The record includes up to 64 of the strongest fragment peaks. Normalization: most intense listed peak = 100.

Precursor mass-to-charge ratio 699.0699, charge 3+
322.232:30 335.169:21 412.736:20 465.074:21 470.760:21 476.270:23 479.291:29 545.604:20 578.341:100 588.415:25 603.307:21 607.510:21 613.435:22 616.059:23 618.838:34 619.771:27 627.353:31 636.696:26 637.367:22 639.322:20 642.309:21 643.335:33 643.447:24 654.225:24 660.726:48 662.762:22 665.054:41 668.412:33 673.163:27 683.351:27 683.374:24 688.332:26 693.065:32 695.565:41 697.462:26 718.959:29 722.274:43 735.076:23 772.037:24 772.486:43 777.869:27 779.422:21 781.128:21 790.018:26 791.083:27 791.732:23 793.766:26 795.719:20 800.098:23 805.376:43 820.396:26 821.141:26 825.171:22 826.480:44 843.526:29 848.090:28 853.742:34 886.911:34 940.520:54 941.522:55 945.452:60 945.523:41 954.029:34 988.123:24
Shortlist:
1) DVLRALGTNPTNAEVKKVLG	90%
PTMs: none
Monoisotopic mass: 2094.1797 Da
Precursor error: +3.9 ppm
Intensity explained: 32%
Bond coverage: 9 of 19
From protein: Myosin light chain 1/3, skeletal muscle isoform (Myl1, P05977)
Protein positions: 71-90
Protein's organism: Mus musculus
Matched peaks:
643.447  y6
322.232  y6 2+
772.486  y7
843.526  y8
479.291  y9 2+
578.341  y11 2+
660.726  y19 3+
668.412  b6
826.480  b8
940.520  b9
470.760  b9 2+
954.029  b18 2+
945.523  b18-NH3 2+
693.065  p-H2O 3+
941.522  b9 13C

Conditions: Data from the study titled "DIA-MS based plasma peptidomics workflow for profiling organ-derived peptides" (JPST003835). Species of origin: Mus musculus. Conditions of this sample: material: muscle; extract: endogenous peptide extract. Protease treatment was omitted before the peptides were measured. Mass spectrometer used: timsTOF HT.